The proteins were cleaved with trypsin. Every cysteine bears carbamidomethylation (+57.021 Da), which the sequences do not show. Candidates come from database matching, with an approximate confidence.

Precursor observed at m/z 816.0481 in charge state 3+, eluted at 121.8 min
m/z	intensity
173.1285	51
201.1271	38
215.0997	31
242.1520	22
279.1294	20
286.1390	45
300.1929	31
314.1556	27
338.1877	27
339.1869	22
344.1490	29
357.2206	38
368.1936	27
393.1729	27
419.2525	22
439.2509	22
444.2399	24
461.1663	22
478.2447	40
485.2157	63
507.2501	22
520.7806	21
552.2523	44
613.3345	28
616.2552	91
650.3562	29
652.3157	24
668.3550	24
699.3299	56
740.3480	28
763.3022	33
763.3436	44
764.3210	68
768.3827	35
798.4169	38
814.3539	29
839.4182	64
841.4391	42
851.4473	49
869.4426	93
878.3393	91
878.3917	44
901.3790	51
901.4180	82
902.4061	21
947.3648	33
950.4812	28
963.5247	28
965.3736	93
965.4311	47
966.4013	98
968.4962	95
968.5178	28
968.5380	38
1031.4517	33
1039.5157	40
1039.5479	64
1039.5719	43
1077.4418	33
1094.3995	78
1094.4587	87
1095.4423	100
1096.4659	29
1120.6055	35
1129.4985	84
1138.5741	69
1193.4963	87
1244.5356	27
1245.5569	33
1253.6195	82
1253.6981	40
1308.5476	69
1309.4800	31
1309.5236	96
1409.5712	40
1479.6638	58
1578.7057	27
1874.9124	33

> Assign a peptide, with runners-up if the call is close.
SLVGSEGPAAVAVDVESDFMM(ox)YR
Estimated confidence: very likely
Alternative assignments: SLVGSEGPAAVAVDVESDFM(ox)MYR [long shot]

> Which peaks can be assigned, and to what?
173.13 a2, 201.13 b2, 286.14 int(AVD), 300.19 b3, 338.19 y2, 444.24 b5, 485.22 y3, 616.26 y4, 699.33 y5-CH4SO, 814.35 y6-CH4SO, 841.44 a10, 869.44 b10, 878.34 y6, 901.38 y7-CH4SO, 947.36 y7-H2O, 950.48 b11-H2O, 965.37 y7, 968.50 b11, 1039.55 b12, 1120.61 b13-H2O, 1129.50 y9-CH4SO, 1193.50 y9, 1253.62 b14, 1308.55 y10

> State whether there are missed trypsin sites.
No site was missed.

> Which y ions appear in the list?
y2, y3, y4, y6, y7, y9 and y10.

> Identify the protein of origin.
Cathepsin L7 (A0A6C0VEN0), residues 506 to 528; the same sequence is also encoded elsewhere (other genes: 9).